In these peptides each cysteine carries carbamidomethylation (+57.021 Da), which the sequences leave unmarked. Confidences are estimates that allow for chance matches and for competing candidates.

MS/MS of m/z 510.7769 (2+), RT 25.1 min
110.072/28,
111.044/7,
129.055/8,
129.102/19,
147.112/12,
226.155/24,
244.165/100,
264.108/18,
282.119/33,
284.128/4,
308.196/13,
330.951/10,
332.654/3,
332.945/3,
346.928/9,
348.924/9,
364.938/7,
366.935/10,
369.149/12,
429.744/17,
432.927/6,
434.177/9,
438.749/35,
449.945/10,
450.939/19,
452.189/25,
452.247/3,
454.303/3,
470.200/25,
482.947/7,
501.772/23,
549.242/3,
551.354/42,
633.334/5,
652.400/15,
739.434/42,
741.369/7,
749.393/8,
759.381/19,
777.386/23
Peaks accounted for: 147.112 y1 +K | 244.165 y2 +P | 454.303 y4 +PL | 551.354 y5 +P | 652.400 y6 +T | 739.434 y7 +S | 438.749 y8 2+ +H | 282.119 b3 +SGH | 369.149 b4 +S | 470.200 b5 +T | 284.128 b6 2+ +P | 332.654 b7 2+ +P | 777.386 b8 +L | 129.102 y1-H2O | 226.155 y2-H2O | 429.744 y8-H2O 2+ | 264.108 b3-H2O | 452.189 b5-H2O | 549.242 b6-H2O | 759.381 b8-H2O | 749.393 a8 | 501.772 precursor-H2O 2+ | 308.196 internal PPL | 110.072 H immonium
Match: SGHSTPPLPK
ID confidence: firm, 99%
Mods: none
Elemental formula: C45H73N13O14
Precursor mass error: -0.7 ppm
Matched intensity: 81%
Source protein: Neural proliferation differentiation and control protein 1 (NPDC1, Q9NQX5)
Precursor neutral mass: 1019.539 Da

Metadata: Source species: Homo sapiens. Fragmentation type: HCD.